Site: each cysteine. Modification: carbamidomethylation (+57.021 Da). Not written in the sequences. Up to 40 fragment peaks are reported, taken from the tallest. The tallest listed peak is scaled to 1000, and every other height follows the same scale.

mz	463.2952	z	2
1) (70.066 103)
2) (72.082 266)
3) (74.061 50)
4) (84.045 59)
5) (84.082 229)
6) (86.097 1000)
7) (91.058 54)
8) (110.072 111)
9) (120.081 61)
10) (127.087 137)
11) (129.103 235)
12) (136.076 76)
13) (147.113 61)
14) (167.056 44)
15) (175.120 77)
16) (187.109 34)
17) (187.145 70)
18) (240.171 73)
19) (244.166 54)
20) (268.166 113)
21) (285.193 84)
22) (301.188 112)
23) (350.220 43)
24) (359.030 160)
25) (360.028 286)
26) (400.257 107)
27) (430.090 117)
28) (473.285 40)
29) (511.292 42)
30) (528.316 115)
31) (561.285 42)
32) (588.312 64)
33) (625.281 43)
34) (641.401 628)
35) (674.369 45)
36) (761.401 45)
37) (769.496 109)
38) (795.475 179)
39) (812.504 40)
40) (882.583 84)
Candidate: LK(carb)IQVGPK, probability 80%; alternatively (carb)-LKIQVGPK, probability 10%
The fragments leave the site open.
Neutral mass: 924.576 Da
Peaks accounted for for the leading candidate:
1) (70.066 103) imm P
2) (72.082 266) imm V
3) (74.061 50) none
4) (84.045 59) imm Q-NH3
5) (84.082 229) imm K-NH3
6) (86.097 1000) imm L/I
7) (91.058 54) none
8) (110.072 111) none
9) (120.081 61) none
10) (127.087 137) none
11) (129.103 235) y1-H2O
12) (136.076 76) none
13) (147.113 61) y1
14) (167.056 44) none
15) (175.120 77) none
16) (187.109 34) none
17) (187.145 70) none
18) (240.171 73) none
19) (244.166 54) y2
20) (268.166 113) b2-NH3
21) (285.193 84) b2
22) (301.188 112) y3
23) (350.220 43) none
24) (359.030 160) none
25) (360.028 286) none
26) (400.257 107) y4
27) (430.090 117) none
28) (473.285 40) none
29) (511.292 42) y5-NH3
30) (528.316 115) y5
31) (561.285 42) none
32) (588.312 64) none
33) (625.281 43) none
34) (641.401 628) y6
35) (674.369 45) none
36) (761.401 45) none
37) (769.496 109) none
38) (795.475 179) y7-NH3
39) (812.504 40) y7
40) (882.583 84) none

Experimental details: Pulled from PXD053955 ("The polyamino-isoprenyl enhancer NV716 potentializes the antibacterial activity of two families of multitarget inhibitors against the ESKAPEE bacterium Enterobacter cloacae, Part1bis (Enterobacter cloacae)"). Species sampled: Enterobacter cloacae. The sample: strain: ATCC 23355; material: cell lysate; extract: streptavidin enrichment of click-labelled proteins. Proteins were subjected to digestion with trypsin. The instrument used was Q Exactive Plus. Peaks come from MaxQuant's processed lists, in which most multiply charged fragments are given as 1+.